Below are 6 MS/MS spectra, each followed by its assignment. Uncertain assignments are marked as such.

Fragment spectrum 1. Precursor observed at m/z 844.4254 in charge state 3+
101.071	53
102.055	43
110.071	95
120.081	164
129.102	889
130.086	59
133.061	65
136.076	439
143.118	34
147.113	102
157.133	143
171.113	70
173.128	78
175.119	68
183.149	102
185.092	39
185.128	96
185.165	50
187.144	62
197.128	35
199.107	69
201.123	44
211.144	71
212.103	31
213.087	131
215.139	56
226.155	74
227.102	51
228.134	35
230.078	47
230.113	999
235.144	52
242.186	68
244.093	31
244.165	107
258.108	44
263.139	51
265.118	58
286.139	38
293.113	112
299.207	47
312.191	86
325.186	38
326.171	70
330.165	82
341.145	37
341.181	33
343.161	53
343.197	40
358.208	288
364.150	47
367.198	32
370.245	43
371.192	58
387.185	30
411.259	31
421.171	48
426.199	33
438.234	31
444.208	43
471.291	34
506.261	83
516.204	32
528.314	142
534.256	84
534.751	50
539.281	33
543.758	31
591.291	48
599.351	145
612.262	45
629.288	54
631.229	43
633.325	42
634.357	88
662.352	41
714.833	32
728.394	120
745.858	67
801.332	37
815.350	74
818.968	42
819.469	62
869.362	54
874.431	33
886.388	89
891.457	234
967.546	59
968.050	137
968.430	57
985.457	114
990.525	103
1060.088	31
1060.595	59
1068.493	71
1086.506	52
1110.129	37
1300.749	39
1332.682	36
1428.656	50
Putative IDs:
1. AISNNEADAVTLDGGLVYEAGLKPN [99%]
Elemental formula: C109H175N29O40
Theoretical neutral mass: 2530.2551 Da
Error: -0.3 ppm
From protein: Serotransferrin (TF, Q29443)
Residues: 69-93
Order not shown by the fragments: A1-I2, S3-E6, A7-D8, D13-G15
Ions assigned:
133.061	y(1)
230.113	y(2)
358.208	y(3)
471.291	y(4)
528.314	y(5)
599.351	y(6)
728.394	y(7)
891.457	y(8)
990.525	y(9)
1332.682	y(13)
185.128	b(2)
629.288	b(6)
815.350	b(8)
886.388	b(9)
985.457	b(10)
1086.506	b(11)
1428.656	b(15)
212.103	y(2)-H2O
213.087	y(2)-NH3
341.181	y(3)-NH3
874.431	y(8)-NH3
612.262	b(6)-NH3
869.362	b(9)-NH3
968.430	b(10)-NH3
1068.493	b(11)-H2O
157.133	a(2)
244.165	a(3)
143.118	int AV-CO
171.113	int AV
173.128	int IS-CO
187.144	int TL-CO
197.128	int TL-H2O
201.123	int IS
215.139	int TL
226.155	int KP
228.134	int GGL
230.078	int DGG
235.144	int VY-CO
242.186	int LK
244.093	int NE
258.108	int ADA
263.139	int VY
265.118	int YE-CO
286.139	int DAV
293.113	int YE
299.207	int GLK
330.165	int TLD
343.161	int LDGG
364.150	int YEA
370.245	int AGLK
371.192	int EAGL
387.185	int DAVT
421.171	int YEAG
102.055	immonium E
136.076	immonium Y

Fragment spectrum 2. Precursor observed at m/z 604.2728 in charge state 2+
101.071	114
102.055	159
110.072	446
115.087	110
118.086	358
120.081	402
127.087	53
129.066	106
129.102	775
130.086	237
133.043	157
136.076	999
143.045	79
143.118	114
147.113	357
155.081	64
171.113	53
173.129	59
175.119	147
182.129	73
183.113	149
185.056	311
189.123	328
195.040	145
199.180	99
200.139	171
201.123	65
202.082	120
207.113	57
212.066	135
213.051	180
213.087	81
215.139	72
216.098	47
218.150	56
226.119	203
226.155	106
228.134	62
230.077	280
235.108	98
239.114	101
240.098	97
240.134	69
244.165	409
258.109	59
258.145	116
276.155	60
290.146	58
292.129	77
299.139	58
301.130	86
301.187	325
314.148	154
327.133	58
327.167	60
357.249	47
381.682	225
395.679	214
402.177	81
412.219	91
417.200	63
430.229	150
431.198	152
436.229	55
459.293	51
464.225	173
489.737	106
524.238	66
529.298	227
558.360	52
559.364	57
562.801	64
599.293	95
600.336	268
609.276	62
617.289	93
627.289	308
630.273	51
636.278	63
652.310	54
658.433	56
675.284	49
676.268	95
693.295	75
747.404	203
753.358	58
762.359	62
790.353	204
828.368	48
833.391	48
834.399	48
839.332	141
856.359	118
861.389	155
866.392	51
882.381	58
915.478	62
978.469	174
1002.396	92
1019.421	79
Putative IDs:
1. DNPQTHYYAV [99%]
Elemental formula: C54H74N14O18
Theoretical neutral mass: 1206.5306 Da
Error: +0.4 ppm
From protein: Serotransferrin (TF, Q29443)
Residues: 107-116
Order not shown by the fragments: D1-N2
Ions assigned:
118.086	y(1)
189.123	y(2)
652.310	y(5)
753.358	y(6)
978.469	y(8)
489.737	y(8)^2
230.077	b(2)
327.133	b(3)
693.295	b(6)
856.359	b(7)
1019.421	b(8)
171.113	y(2)-H2O
212.066	b(2)-H2O
213.051	b(2)-NH3
675.284	b(6)-H2O
676.268	b(6)-NH3
839.332	b(7)-NH3
1002.396	b(8)-NH3
202.082	a(2)
828.368	a(7)
327.167	int PQT
402.177	int THY
464.225	int PQTH
627.289	int PQTHY
790.353	int PQTHYY
101.071	immonium Q
110.072	immonium H
136.076	immonium Y

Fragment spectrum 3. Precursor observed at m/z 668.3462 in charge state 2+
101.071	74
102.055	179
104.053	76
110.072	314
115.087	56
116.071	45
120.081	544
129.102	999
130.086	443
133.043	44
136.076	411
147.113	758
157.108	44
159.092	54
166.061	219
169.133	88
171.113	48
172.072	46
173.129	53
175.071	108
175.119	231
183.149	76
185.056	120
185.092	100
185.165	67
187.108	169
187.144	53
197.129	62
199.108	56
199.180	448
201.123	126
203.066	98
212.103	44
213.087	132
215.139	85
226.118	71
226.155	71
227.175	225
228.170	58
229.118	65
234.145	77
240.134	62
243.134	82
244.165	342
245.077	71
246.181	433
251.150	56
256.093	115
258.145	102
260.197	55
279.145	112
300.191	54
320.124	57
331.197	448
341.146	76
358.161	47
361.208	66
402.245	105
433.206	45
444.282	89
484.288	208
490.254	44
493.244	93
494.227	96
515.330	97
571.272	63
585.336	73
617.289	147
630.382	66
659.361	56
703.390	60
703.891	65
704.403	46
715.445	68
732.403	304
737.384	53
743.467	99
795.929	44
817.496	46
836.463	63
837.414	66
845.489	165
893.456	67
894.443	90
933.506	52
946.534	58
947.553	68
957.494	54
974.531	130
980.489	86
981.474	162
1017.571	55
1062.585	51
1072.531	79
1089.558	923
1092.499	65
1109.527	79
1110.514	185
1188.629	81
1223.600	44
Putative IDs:
1. DSADGFLK[Carboxymethyl]IPSK [75%]
Ions assigned:
147.113	y(1)
234.145	y(2)
331.197	y(3)
444.282	y(4)
630.382	y(5)
743.467	y(6)
947.553	y(8)
1062.585	y(9)
203.066	b(2)
129.102	y(1)-H2O
130.086	y(1)-NH3
185.056	b(2)-H2O
256.093	b(3)-H2O
175.071	a(2)
320.124	int DGF
433.206	int DGFL
120.081	immonium F

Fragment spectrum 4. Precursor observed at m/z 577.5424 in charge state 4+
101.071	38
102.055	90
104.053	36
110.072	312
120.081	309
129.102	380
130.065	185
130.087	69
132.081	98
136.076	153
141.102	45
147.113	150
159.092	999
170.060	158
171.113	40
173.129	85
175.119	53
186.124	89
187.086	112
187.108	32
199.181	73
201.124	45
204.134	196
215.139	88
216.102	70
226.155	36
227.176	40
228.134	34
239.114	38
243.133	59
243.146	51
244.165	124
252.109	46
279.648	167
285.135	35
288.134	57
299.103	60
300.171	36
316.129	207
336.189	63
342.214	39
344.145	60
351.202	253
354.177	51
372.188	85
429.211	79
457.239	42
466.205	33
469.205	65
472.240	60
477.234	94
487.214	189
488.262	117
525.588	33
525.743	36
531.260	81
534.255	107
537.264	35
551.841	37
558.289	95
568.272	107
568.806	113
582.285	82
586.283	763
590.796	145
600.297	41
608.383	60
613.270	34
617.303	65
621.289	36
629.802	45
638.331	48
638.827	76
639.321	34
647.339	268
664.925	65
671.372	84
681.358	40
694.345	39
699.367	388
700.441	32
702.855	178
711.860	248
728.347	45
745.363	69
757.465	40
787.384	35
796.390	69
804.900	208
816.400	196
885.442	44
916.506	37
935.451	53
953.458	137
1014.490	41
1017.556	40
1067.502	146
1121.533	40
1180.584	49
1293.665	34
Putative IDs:
1. GGKEDVIWELLNHAQEHFGK [99%]
Elemental formula: C104H155N29O31
Theoretical neutral mass: 2306.1444 Da
Error: -1.7 ppm
From protein: Serotransferrin (TF, Q29443)
Residues: 280-299
Order not shown by the fragments: G1-K3
Ions assigned:
147.113	y(1)
204.134	y(2)
351.202	y(3)
488.262	y(4)
617.303	y(5)
745.363	y(6)
816.400	y(7)
953.458	y(8)
477.234	y(8)^2
1067.502	y(9)
534.255	y(9)^2
1180.584	y(10)
590.796	y(10)^2
1293.665	y(11)
647.339	y(11)^2
711.860	y(12)^2
804.900	y(13)^2
243.146	b(3)
372.188	b(4)
487.214	b(5)
586.283	b(6)
699.367	b(7)
885.442	b(8)
1014.490	b(9)
129.102	y(1)-H2O
130.087	y(1)-NH3
186.124	y(2)-H2O
187.108	y(2)-NH3
935.451	y(8)-H2O
525.743	y(9)-NH3^2
582.285	y(10)-NH3^2
638.331	y(11)-H2O^2
638.827	y(11)-NH3^2
702.855	y(12)-H2O^2
796.390	y(13)-NH3^2
354.177	b(4)-H2O
469.205	b(5)-H2O
568.272	b(6)-H2O
285.135	b(6)-NH3^2
681.358	b(7)-H2O
558.289	a(6)
671.372	a(7)
199.181	int LL-CO
215.139	int EL-CO
227.176	int LL
228.134	int LN
243.133	int EL
252.109	int NH
288.134	int WE-CO
300.171	int IW
316.129	int WE
344.145	int EDV
429.211	int IWE
466.205	int HAQE
472.240	int KEDV
101.071	immonium Q
102.055	immonium E
110.072	immonium H
120.081	immonium F
159.092	immonium W

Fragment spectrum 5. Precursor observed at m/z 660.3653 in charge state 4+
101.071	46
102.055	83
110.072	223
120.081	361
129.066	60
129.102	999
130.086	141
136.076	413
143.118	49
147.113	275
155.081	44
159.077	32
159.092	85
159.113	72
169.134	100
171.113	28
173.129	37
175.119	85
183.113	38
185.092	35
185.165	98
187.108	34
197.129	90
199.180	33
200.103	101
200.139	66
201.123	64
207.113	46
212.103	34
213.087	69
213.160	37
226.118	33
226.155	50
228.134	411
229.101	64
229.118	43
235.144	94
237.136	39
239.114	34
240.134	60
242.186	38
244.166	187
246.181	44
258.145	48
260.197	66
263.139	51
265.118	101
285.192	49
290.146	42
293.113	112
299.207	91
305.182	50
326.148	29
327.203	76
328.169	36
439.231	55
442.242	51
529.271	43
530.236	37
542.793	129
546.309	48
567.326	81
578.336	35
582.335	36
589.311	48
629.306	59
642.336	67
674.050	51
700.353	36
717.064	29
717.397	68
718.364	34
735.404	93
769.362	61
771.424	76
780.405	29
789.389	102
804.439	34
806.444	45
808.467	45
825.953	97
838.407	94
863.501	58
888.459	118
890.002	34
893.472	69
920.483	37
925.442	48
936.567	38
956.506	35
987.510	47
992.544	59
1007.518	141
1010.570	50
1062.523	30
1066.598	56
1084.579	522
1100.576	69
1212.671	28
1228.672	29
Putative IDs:
1. GGLVYEAGLKPNNLKPVVAEFHGTK [99%]
Elemental formula: C121H192N32O34
Theoretical neutral mass: 2637.4279 Da
Error: +1.6 ppm
From protein: Serotransferrin (TF, Q29443)
Residues: 82-106
Order not shown by the fragments: G1-L3, A7-L9, P11-L14, P16-V17, A19-E20, G23-T24
Ions assigned:
147.113	y(1)
305.182	y(3)
442.242	y(4)
589.311	y(5)
789.389	y(7)
888.459	y(8)
1084.579	y(10)
542.793	y(10)^2
1212.671	y(11)
825.953	y(15)^2
890.002	y(16)^2
1010.570	y(19)^2
674.050	y(19)^3
717.064	y(20)^3
771.424	y(21)^3
804.439	y(22)^3
228.134	b(3)
327.203	b(4)
129.102	y(1)-H2O
130.086	y(1)-NH3
200.139	a(3)
299.207	a(4)
101.071	int AG-CO
129.066	int AG
143.118	int GL-CO
159.077	int GT
169.134	int PV-CO
171.113	int GL
185.165	int LV-CO
197.129	int PV
212.103	int PN
213.160	int LV
226.155	int KP
235.144	int VY-CO
242.186	int LK
263.139	int VY
265.118	int YE-CO
293.113	int YE
326.148	int PNN
439.231	int PNNL
567.326	int PNNLK
102.055	immonium E
110.072	immonium H
120.081	immonium F
136.076	immonium Y
717.397	y(20)^3+i

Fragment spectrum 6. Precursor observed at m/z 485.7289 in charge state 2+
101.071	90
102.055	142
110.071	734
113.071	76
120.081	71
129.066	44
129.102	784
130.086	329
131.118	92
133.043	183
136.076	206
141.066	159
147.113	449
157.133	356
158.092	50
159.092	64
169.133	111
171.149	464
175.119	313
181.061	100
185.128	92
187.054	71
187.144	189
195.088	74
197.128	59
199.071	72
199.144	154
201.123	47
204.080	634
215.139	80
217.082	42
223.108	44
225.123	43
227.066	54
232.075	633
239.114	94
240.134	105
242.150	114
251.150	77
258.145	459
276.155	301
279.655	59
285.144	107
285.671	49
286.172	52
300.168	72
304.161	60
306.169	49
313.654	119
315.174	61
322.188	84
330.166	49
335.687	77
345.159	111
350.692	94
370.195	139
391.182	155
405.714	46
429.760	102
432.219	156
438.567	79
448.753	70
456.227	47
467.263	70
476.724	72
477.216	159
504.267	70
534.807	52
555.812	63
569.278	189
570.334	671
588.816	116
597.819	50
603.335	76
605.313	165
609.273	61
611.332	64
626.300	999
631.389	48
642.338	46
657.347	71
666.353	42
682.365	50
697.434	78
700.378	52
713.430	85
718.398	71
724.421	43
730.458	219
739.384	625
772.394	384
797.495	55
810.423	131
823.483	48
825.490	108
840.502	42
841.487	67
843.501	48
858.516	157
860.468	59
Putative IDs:
1. C[Carbamidomethyl]AIGHQER [99%]
Elemental formula: C38H63N15O13S
Theoretical neutral mass: 969.4450 Da
Error: -1.9 ppm
From protein: Serotransferrin (TF, Q29443)
Residues: 367-374
Order not shown by the fragments: none
Ions assigned:
175.119	y(1)
304.161	y(2)
432.219	y(3)
569.278	y(4)
285.144	y(4)^2
626.300	y(5)
313.654	y(5)^2
739.384	y(6)
370.195	y(6)^2
810.423	y(7)
405.714	y(7)^2
232.075	b(2)
345.159	b(3)
158.092	y(1)-NH3
609.273	y(5)-NH3
133.043	a(1)
204.080	a(2)
476.724	precursor-H2O^2
477.216	precursor-NH3^2
242.150	int AIG
101.071	immonium Q
102.055	immonium E
110.071	immonium H

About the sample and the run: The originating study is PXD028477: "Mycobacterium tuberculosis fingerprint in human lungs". Organisms in this study: Homo sapiens and Mycobacterium tuberculosis H37Rv. Proof-of-concept study testing whether pulmonary tuberculosis can be diagnosed from exhaled breath condensate (EBC) by detecting Mycobacterium tuberculosis lipids, lipoarabinomannan and proteins. Label-free proteomics compared individual EBCs from smear-positive adult TB patients and culture- or smear-positive children with healthy adults, healthy children and adults with bacterial pneumonia, and followed some children during anti-TB treatment. Conditions of this sample: material: exhaled breath condensate; extract: total protein, trypsin digest. The digestion used trypsin. The instrument in this experiment was Q Exactive HF-X.